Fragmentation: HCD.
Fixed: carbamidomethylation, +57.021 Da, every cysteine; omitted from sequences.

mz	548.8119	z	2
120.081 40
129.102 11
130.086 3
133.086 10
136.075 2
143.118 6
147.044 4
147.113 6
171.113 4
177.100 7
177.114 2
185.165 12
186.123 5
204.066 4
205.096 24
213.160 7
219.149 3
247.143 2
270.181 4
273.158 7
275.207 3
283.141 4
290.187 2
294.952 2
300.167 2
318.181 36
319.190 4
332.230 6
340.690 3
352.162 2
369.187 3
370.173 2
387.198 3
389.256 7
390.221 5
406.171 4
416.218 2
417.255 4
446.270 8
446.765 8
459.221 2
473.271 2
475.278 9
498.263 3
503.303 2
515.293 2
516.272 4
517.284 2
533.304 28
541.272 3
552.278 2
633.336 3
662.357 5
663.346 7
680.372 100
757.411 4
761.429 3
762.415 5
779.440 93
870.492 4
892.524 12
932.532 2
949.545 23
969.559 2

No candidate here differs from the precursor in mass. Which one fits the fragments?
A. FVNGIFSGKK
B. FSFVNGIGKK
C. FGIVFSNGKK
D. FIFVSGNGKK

Candidate C. b and y ion matches: 6 for A, 5 for B, 15 for C and 7 for D.

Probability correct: 0.99
What each peak is:
680.372 y6
779.440 y7
120.081 imm. F
318.181 b3
533.304 y5
205.096 b2
949.545 y9
185.165 int(IV-CO)
892.524 y8
129.102 y1-H2O
475.278 y9 2+
446.270 y4
446.765 y8 2+
213.160 int(IV)
177.100 a2
663.346 y6-NH3
147.113 y1
143.118 int(GI-CO)
332.230 y3
762.415 y7-NH3
390.221 y7 2+
186.123 int(GK)
662.357 y6-H2O
270.181 int(GIV)
171.113 int(GI)
406.171 int(FSNG)
516.272 y5-NH3
219.149 int(VF-CO)
275.207 y2
761.429 y7-H2O
130.086 y1-NH3
633.336 b6-H2O
340.690 y6 2+
387.198 int(SNGK)
300.167 b3-H2O
290.187 a3
247.143 int(VF)
515.293 y5-H2O